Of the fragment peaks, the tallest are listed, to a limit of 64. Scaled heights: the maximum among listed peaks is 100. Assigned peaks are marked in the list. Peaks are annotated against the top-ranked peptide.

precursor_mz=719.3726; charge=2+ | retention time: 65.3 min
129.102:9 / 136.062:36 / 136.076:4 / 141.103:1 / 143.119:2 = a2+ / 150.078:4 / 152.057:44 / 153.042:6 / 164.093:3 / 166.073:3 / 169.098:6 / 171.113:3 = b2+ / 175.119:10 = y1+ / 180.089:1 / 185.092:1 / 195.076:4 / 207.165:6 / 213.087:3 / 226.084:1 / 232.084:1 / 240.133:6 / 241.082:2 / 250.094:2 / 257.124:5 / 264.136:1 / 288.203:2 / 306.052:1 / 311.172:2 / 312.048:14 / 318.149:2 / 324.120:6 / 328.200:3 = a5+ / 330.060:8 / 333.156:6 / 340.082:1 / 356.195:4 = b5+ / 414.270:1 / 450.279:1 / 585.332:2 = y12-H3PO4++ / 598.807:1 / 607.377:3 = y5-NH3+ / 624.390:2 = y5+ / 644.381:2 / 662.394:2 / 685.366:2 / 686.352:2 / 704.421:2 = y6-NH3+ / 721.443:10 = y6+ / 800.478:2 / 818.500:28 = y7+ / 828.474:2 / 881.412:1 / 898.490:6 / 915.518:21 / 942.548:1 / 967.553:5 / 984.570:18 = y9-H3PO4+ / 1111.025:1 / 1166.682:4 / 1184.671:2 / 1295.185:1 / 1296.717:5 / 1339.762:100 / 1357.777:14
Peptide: AVGGAPS(+79.97)PPPPVRR
Assignment confidence: 90%
Modifications: phosphorylation on S7 | Theoretical neutral mass: 1436.7289 Da | Backbone bonds with an ion: 6 of 13 | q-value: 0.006 | Taxon: Mus musculus | Neutral mass: 1436.731 Da | Residues whose order the peaks leave open: A1-V2, G3-A5, P6-S7, P10-R13

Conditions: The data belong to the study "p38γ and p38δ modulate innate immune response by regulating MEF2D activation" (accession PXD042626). The material is from Mus musculus. Proteins were subjected to digestion with trypsin. Mass spectrometer used: Q Exactive HF.